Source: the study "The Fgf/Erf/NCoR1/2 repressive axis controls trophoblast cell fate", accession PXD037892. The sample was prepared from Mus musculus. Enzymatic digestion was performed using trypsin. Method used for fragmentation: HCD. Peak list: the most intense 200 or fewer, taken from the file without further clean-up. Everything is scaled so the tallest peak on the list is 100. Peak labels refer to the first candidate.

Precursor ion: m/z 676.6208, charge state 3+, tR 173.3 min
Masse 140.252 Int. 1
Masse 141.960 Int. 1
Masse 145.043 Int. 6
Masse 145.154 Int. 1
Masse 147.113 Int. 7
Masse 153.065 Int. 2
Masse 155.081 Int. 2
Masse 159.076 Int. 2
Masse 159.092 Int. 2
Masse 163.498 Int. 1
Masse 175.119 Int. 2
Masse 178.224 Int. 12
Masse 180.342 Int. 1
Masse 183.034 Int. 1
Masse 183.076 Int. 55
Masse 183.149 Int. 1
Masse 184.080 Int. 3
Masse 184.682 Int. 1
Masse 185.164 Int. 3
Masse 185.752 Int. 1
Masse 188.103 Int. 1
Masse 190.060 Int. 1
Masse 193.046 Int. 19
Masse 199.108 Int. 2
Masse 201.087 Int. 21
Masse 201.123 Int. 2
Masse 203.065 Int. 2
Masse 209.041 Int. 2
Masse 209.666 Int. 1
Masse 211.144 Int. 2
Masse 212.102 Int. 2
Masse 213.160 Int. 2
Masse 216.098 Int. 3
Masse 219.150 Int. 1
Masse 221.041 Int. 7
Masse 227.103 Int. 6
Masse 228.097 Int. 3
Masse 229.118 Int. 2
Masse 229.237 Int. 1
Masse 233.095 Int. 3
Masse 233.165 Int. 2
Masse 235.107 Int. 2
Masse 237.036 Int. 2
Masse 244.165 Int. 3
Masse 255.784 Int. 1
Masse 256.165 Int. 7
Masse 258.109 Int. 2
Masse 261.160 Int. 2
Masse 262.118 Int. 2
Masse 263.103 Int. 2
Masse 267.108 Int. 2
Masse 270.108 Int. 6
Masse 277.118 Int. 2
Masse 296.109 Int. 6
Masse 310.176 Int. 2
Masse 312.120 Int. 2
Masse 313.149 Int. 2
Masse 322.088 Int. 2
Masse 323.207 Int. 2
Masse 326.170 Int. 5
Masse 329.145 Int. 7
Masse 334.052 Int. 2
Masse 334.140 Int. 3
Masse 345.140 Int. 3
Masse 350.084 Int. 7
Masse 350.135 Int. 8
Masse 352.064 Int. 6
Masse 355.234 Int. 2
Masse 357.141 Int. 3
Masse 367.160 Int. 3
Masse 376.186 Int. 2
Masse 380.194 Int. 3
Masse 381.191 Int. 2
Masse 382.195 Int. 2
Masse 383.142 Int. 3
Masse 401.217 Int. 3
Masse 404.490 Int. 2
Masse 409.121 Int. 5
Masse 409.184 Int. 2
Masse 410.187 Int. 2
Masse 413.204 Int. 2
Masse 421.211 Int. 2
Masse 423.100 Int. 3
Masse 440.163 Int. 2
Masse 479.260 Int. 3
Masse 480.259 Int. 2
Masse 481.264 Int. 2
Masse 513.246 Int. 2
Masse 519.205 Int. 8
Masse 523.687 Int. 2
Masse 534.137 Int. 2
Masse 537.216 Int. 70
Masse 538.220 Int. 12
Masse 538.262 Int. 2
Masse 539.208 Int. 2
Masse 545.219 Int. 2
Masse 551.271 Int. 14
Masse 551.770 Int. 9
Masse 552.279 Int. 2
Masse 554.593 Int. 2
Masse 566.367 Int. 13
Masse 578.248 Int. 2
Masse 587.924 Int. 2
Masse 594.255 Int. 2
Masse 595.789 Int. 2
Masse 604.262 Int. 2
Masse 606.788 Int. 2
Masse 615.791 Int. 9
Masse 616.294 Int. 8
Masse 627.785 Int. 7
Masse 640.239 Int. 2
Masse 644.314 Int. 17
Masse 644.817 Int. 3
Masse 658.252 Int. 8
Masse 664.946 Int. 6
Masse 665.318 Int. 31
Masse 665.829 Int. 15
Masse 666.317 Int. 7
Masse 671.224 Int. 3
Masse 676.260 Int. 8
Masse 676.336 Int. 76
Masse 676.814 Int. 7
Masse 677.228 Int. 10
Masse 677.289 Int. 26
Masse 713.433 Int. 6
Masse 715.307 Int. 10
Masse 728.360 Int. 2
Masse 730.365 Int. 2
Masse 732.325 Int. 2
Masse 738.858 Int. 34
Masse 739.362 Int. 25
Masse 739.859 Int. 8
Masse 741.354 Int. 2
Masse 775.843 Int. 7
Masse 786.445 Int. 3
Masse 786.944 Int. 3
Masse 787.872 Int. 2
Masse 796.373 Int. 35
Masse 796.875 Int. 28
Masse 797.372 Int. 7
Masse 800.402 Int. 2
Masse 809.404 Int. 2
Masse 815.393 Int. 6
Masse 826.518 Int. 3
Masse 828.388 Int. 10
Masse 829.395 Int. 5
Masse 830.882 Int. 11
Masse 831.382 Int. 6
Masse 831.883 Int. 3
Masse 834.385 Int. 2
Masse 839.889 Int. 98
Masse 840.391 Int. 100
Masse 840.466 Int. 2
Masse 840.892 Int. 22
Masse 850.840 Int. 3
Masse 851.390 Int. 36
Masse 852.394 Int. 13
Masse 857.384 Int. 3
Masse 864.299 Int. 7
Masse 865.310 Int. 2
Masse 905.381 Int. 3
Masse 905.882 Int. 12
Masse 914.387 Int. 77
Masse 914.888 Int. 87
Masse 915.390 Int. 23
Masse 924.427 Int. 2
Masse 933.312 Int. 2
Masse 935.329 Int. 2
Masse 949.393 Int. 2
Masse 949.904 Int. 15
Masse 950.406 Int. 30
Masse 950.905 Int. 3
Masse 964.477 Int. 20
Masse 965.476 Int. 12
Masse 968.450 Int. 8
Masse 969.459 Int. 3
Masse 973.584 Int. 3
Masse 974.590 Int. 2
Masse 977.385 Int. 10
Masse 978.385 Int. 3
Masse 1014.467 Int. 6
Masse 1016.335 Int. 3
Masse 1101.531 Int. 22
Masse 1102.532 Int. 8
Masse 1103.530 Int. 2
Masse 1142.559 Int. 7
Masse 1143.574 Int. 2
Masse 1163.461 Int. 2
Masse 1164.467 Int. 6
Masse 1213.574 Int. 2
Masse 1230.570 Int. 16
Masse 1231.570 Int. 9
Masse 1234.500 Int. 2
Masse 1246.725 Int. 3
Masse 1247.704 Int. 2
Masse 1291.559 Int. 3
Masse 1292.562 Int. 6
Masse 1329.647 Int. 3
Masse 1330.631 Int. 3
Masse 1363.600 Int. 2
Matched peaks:
- 147.11: y1
- 155.08: int(PG)
- 159.09: immonium W
- 183.08: b2-H2O
- 184.08: b2-H2O 13C
- 193.05: int(AC[+45.9877]-CO)
- 201.09: b2
- 201.12: int(VE-CO)
- 203.07: int(SD)
- 209.04: int(C[+45.9877]S-CO)
- 221.04: int(AC[+45.9877])
- 229.12: int(VE)
- 235.11: int(DF-CO)
- 237.04: int(C[+45.9877]S)
- 263.10: int(DF)
- 267.11: int(EH)
- 296.11: y2
- 322.09: a3
- 334.05: int(C[+45.9877]SD-H2O)
- 350.08: b3
- 350.14: int(SDF)
- 352.06: int(C[+45.9877]SD)
- 376.19: int(FVE)
- 380.19: int(EHI)
- 383.14: y3
- 423.10: int(AC[+45.9877]SD)
- 440.16: y4
- 479.26: int(VEHI)
- 513.25: int(FVEH)
- 519.21: y5-H2O
- 523.69: b9-H2O^2
- 534.14: b5-H2O
- 537.22: y5
- 538.22: y5 13C
- 551.27: y9^2
- 551.77: y9^2 13C
- 606.79: y10-H2O^2
- 615.79: y10^2
- 616.29: y10^2 13C
- 738.86: y12^2
- 739.36: y12^2 13C
- 739.86: y12^2 13C2
- 796.37: y13^2
- 796.88: y13^2 13C
- 797.37: y13^2 13C2
- 830.88: y14-H2O^2
- 831.38: y14-H2O^2 13C
- 831.88: y14-H2O^2 13C2
- 839.89: y14^2
- 840.39: y14^2 13C
- 840.89: y14^2 13C2
- 851.39: y7
- 852.39: y7 13C
- 905.38: y15-H2O^2
- 905.88: y15-NH3^2
- 914.39: y15^2
- 914.89: y15^2 13C
- 915.39: y15^2 13C2
- 949.90: y16^2
- 950.41: y16^2 13C
- 950.91: y16^2 13C2
- 964.48: y8
- 965.48: y8 13C
- 1101.53: y9
- 1102.53: y9 13C
- 1103.53: y9 13C2
- 1230.57: y10
- 1231.57: y10 13C
- 1329.65: y11
Best match: [+42.0106]-SAC[+45.9877]SDFVEHIWKPGSC[+45.9877]K [99%]
Elemental formula: C87H130N22O26S4
Theoretical neutral mass: 2026.8409 Da
Intensity explained: 65%
Bond coverage: 15 of 16
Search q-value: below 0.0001